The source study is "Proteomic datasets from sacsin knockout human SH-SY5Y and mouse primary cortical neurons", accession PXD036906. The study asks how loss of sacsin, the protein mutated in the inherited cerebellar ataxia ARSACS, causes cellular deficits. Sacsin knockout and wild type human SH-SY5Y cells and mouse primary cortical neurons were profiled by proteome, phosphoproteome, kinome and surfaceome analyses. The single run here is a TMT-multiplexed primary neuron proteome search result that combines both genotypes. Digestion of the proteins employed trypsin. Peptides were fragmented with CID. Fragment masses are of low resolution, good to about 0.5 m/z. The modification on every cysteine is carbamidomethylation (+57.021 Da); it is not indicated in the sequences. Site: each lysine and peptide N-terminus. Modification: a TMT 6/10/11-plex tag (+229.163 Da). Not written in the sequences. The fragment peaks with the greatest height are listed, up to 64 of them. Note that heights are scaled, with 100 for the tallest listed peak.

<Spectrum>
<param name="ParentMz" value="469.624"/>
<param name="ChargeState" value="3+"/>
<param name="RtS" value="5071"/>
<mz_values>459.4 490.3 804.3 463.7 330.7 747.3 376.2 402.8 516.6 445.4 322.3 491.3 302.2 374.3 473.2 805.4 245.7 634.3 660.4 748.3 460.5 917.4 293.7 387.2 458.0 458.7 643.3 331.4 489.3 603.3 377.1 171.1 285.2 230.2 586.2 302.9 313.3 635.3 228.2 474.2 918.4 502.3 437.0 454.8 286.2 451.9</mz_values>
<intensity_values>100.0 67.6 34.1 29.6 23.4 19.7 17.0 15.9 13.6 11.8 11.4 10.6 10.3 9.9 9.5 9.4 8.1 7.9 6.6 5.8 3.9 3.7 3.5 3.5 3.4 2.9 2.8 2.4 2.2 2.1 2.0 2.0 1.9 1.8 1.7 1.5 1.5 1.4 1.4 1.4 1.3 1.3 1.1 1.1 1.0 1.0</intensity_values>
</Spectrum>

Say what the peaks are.
y2++ (245.7), y3++ (302.2), y4-NH3++ (322.3), y4++ (330.7), b4++ (374.3), y1 (376.2), y1 M+1 (377.1), y5++ (387.2), b5++ (402.8), b6++ (459.4), prec-H2O+++ (463.7), y2-NH3 (473.2), y2-NH3 M+1 (474.2), y2 (490.3), y2 M+1 (491.3), b7++ (516.6), y3 (603.3), b3 (634.3), b3 M+1 (635.3), y4-NH3 (643.3), y4 (660.4), b4 (747.3), b4 M+1 (748.3), b5 (804.3), b5 M+1 (805.4), b6 (917.4), b6 M+1 (918.4)

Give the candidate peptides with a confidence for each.
AWFLGLNK
Estimated confidence: 0.99
Alternatives: -

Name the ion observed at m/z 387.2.
The m/z 387.2 peak is y5++, meaning the last 5 residues (LGLNK), charge 2+.